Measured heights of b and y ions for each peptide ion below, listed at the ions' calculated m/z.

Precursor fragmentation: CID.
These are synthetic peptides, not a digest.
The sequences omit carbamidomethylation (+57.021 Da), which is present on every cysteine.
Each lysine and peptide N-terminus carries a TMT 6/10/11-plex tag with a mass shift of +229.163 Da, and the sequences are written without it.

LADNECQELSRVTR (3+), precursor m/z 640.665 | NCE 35
276.167[4](y2) 309.688[1](y5^2+) 343.254[13](b1) 366.230[15](y6^2+) 375.235[5](y3) 414.291[11](b2) 430.751[3](y7^2+) 494.780[3](y8^2+)
529.318[78](b3) 531.336[3](y4) 574.796[71](y9^2+) 618.368[3](y5) 643.361[7](b4) 696.338[100](y11^2+) 731.452[3](y6) 753.852[10](y12^2+)
772.404[46](b5) 773.380[32](b11^2+) 789.370[32](y13^2+) 822.914[7](b12^2+) 860.495[3](y7) 873.438[59](b13^2+) 932.435[10](b6) 1060.493[4](b7)
1148.584[1](y9) 1189.536[9](b8)

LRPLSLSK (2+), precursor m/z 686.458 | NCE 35
343.254[10](b1) 376.276[17](y1) 455.308[2](b6^2+) 463.308[11](y2) 498.824[4](b7^2+) 499.355[48](b2) 515.335[8](y7^2+) 576.392[9](y3)
596.408[2](b3) 663.424[24](y4) 709.492[3](b4) 776.508[2](y5) 796.524[3](b5) 873.561[100](y6) 909.608[6](b6) 996.640[12](b7)
1029.662[5](y7)

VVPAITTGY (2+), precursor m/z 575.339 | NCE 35
182.081[3](y1) 239.103[2](y2) 329.239[2](b1) 340.150[6](y3) 428.307[13](b2) 441.198[10](y4) 525.360[100](b3) 554.282[14](y5)
709.481[11](b5) 722.372[5](y7) 810.529[12](b6) 911.576[3](b7) 968.598[3](b8)

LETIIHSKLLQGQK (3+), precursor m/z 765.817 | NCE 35
343.254[63](b1) 345.211[3](y4^2+) 376.276[58](y1) 458.295[5](y6^2+) 472.297[42](b2) 504.334[8](y2) 561.356[45](y3) 573.345[34](b3)
636.924[18](y7^2+) 680.440[71](y8^2+) 686.429[45](b4) 689.414[45](y4) 690.934[82](b8^2+) 747.476[82](b9^2+) 748.969[55](y9^2+) 799.513[42](b5)
802.498[39](y5) 804.018[58](b10^2+) 805.511[24](y10^2+) 862.053[21](y11^2+) 868.048[42](b11^2+) 896.558[16](b12^2+) 912.577[100](y12^2+) 915.582[16](y6)
936.572[21](b6) 960.588[34](b13^2+) 977.099[24](y13^2+) 1023.604[5](b7) 1272.840[3](y7) 1359.872[8](y8)